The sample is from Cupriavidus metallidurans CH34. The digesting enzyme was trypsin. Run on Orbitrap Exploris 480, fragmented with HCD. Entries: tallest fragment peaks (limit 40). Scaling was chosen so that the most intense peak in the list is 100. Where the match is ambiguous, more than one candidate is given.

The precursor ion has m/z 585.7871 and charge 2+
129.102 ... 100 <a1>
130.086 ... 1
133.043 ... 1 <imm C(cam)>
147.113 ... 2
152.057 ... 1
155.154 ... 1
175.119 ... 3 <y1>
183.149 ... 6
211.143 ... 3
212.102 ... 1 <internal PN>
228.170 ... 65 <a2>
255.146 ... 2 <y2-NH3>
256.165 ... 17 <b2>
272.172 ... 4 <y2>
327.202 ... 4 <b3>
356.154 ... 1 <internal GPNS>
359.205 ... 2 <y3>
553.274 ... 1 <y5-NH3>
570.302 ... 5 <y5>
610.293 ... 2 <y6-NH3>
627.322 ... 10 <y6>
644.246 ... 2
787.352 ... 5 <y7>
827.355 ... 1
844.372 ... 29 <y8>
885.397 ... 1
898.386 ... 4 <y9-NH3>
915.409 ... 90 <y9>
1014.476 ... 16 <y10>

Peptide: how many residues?
11 residues.

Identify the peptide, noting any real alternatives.
[Carbamidomethyl]-VVAGC[Carbamidomethyl]GPNSPR
Certainty: 85%

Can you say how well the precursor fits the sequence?
With a calculated m/z of 585.7878, the error comes to -1.3 ppm.